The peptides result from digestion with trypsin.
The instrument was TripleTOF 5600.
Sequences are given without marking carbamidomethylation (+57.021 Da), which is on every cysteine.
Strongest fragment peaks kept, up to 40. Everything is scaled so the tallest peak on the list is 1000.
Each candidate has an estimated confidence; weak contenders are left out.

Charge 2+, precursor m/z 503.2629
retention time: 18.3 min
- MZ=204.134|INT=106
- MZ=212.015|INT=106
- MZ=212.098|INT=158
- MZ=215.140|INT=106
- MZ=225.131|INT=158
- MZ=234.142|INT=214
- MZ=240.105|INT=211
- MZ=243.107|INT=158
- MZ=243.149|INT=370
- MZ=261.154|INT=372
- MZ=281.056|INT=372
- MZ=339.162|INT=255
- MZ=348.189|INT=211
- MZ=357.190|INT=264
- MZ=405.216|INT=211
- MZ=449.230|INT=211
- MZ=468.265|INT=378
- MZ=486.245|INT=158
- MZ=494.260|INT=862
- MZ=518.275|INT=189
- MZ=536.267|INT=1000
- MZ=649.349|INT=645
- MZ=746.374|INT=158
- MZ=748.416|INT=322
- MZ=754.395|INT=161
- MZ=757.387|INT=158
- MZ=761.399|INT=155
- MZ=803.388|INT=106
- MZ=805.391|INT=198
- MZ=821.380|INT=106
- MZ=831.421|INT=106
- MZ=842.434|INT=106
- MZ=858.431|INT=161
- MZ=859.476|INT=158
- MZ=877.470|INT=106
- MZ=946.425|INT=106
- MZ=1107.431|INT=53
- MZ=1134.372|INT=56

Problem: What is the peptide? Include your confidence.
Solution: QEVISTNSK (firm)

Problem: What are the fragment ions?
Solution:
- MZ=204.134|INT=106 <unknown>
- MZ=212.015|INT=106 <unknown>
- MZ=212.098|INT=158 <unknown>
- MZ=215.140|INT=106 <unknown>
- MZ=225.131|INT=158 <unknown>
- MZ=234.142|INT=214 <y2>
- MZ=240.105|INT=211 <unknown>
- MZ=243.107|INT=158 <unknown>
- MZ=243.149|INT=370 <unknown>
- MZ=261.154|INT=372 <unknown>
- MZ=281.056|INT=372 <unknown>
- MZ=339.162|INT=255 <b3-H2O>
- MZ=348.189|INT=211 <y3>
- MZ=357.190|INT=264 <unknown>
- MZ=405.216|INT=211 <unknown>
- MZ=449.230|INT=211 <y4>
- MZ=468.265|INT=378 <unknown>
- MZ=486.245|INT=158 <unknown>
- MZ=494.260|INT=862 <prec-H2O++>
- MZ=518.275|INT=189 <unknown>
- MZ=536.267|INT=1000 <y5>
- MZ=649.349|INT=645 <y6>
- MZ=746.374|INT=158 <unknown>
- MZ=748.416|INT=322 <y7>
- MZ=754.395|INT=161 <unknown>
- MZ=757.387|INT=158 <unknown>
- MZ=761.399|INT=155 <unknown>
- MZ=803.388|INT=106 <unknown>
- MZ=805.391|INT=198 <unknown>
- MZ=821.380|INT=106 <unknown>
- MZ=831.421|INT=106 <unknown>
- MZ=842.434|INT=106 <unknown>
- MZ=858.431|INT=161 <unknown>
- MZ=859.476|INT=158 <unknown>
- MZ=877.470|INT=106 <y8>
- MZ=946.425|INT=106 <unknown>
- MZ=1107.431|INT=53 <unknown>
- MZ=1134.372|INT=56 <unknown>

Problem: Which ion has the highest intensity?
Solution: The m/z 536.267 peak is y5, meaning the last 5 residues (STNSK), charge 1+.